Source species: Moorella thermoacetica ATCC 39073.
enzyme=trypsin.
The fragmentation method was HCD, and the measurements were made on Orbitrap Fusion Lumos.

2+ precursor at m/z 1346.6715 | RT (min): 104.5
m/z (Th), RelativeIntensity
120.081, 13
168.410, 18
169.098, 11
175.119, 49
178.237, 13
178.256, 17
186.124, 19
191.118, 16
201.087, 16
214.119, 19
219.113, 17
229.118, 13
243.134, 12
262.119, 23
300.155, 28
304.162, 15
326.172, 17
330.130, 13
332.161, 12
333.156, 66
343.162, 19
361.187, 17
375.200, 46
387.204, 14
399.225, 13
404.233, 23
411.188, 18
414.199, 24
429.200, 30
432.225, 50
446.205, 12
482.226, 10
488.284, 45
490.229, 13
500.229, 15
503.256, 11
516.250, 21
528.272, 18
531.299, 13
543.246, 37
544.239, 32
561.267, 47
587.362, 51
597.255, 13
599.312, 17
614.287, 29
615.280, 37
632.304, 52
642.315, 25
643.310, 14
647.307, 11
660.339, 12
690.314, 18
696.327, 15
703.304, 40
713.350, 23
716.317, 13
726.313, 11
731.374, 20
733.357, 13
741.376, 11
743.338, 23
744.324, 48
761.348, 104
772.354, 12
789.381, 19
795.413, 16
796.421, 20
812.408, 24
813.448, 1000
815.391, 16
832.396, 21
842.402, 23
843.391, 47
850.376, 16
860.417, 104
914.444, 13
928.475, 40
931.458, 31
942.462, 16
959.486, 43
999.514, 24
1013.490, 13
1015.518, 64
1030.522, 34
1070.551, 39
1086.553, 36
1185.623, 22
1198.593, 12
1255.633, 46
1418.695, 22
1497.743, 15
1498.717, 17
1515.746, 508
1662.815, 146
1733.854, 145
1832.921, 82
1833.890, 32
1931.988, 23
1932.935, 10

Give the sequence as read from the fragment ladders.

Precursor at m/z 1346.6715 and 2+, hence neutral mass 2691.328 Da.

y ions, from the C-terminus, starting at water plus a proton (19.018):
y1 175.119: +156.101 = R
y2 304.162: +129.043 = E
y3 375.200: +71.038 = A
y4 488.284: +113.084 = L/I
y? 813.448: +325.164 = an unassigned stretch
y? 928.475: +115.027 = D
y? 999.514: +71.039 = A
y? 1070.551: +71.037 = A
y? 1255.633: +185.082 = a gap (could be A + N, or G + Q, in either order)
y? 1418.695: +163.062 = Y
y? 1515.746: +97.051 = P
y? 1662.815: +147.069 = F
y? 1733.854: +71.039 = A
y? 1832.921: +99.067 = V
y? 1931.988: +99.067 = V
Remainder from the last y ion to MH+: 760.35 = an unassigned stretch

From a start of one proton (1.007), the b ions read from the N-terminal end:
b2 219.113: +218.106 = a gap (could be A + F, in either order)
b3 333.156: +114.043 = N
b4 432.225: +99.069 = V
b5 561.267: +129.042 = E
b6 632.304: +71.037 = A
b7 761.348: +129.044 = E
b8 860.417: +99.069 = V
b9 959.486: +99.069 = V
b10 1030.522: +71.036 = A

What the steps support is (218.106 Da)NVEAEVVAFPY(185.082 Da)AAD(325.164 Da)LAER; they leave the rest open. Each L may be isoleucine.

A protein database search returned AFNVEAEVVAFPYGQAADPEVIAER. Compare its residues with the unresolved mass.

Gap 218.106 -> AF (218.106)
Gap 185.082 -> GQ (185.080)
Gap 325.164 -> PEV (325.164)
The peptide's calculated mass is 2691.318 Da.

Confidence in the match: 99%
Peak assignments:
y7 813.448
y14 1515.746
y15 1662.815
y16 1733.854
b7 761.348
b8 860.417
y17 1832.921
b3 333.156
b6 632.304
b4 432.225
y1 175.119
b7-NH3 744.324
b8-NH3 843.391
b5 561.267
y3 375.200
y12 1255.633
y4 488.284
b9 959.486
y8 928.475
y10 1070.551
b6-NH3 615.280
b10 1030.522
b5-NH3 544.239
int(VEAE) 429.200
int(VEA) 300.155
int(NVEA) 414.199
y9 999.514
b8-H2O 842.402
int(FN) 262.119
y18 1931.988
a4 404.233
b7-H2O 743.338
y13 1418.695
y7-NH3 796.421
int(NVE) 343.162
int(NV) 214.119
int(NV-CO) 186.124
y14-NH3 1498.717
int(PEV) 326.172
b2 219.113
int(FNV) 361.187
b9-NH3 942.462
a2 191.118
int(EA) 201.087
y14-H2O 1497.743
y2 304.162
int(VE) 229.118
int(AEVV) 399.225
int(EAE) 330.130
a7 733.357
int(FNVE) 490.229
imm(F) 120.081
b10-NH3 1013.490
int(PYGQ) 446.205